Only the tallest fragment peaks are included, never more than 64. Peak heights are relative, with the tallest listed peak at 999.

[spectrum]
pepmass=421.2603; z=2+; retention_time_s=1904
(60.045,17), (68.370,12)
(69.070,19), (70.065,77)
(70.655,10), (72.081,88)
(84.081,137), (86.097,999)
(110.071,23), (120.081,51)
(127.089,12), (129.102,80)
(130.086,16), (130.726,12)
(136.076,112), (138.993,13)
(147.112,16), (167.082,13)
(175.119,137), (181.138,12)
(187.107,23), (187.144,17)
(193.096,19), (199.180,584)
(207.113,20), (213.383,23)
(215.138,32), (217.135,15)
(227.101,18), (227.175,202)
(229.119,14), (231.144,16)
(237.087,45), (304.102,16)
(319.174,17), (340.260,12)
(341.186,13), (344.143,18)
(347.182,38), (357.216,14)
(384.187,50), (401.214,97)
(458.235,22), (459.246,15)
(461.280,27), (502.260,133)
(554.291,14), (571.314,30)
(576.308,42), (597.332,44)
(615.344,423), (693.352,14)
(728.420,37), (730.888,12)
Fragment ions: 86.097 is imm(L/I) | 199.180 is a2 | 615.344 is y5 | 227.175 is b2 | 175.119 is y1 | 502.260 is y4 | 401.214 is y3 | 70.065 is imm(P) | 384.187 is y3-NH3 | 597.332 is y5-H2O | 215.138 is int LT | 227.101 is int PE | 187.144 is int LT-CO | 340.260 is b3
Best candidate: IILTPER
Match confidence: 98%
Modified residues: none
Elemental formula: C38H68N10O11
Calculated monoisotopic mass: 840.5069 Da
Bonds covered: 4 of 6
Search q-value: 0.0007
Observed mass: 840.506 Da

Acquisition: Organism: Maribacter sp. MAR_2009_72. Experimental condition: strain: MAR_2009_72 (DSM 29384); material: cells; medium: HaHa_100V with 0.3 g/L casamino acids; treatment: galactose; dose: 2 g/L; time: harvest at OD600 0.25. Digestion: trypsin. Which instrument and fragmentation? Q Exactive HF and HCD.